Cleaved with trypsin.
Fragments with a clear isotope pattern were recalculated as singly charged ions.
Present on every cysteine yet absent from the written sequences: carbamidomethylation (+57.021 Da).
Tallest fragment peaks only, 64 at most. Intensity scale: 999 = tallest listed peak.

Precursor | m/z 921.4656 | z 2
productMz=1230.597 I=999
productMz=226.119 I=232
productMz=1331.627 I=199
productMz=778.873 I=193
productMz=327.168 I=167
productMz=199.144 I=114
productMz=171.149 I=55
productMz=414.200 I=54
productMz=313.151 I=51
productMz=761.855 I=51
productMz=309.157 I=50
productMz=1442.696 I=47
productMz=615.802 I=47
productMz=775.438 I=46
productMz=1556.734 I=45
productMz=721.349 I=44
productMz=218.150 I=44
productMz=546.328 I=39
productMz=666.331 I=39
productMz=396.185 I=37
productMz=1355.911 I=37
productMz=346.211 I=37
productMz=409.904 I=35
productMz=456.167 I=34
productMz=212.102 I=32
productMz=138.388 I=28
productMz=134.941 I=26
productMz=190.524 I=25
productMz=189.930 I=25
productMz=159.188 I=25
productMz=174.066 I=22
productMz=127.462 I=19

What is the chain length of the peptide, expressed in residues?
Length: 17 residues.

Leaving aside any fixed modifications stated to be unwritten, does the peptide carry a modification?
No modification to report.

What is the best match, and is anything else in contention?
VVSPQTPDNETQTVQAK [0.99]

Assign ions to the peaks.
218.150: y2, 346.211: y3, 546.328: y5, 775.438: y7, 1230.597: y11, 615.802: y11²⁺, 1331.627: y12, 666.331: y12²⁺, 1556.734: y14, 778.873: y14²⁺, 199.144: b2, 1442.696: y13-NH3, 721.349: y13-H2O²⁺, 171.149: a2, 226.119: int PQ, 309.157: int PQT-H2O, 313.151: int SPQ, 327.168: int PQT, 414.200: int SPQT

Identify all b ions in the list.
b2.

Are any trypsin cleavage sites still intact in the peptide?
Missed sites: 0.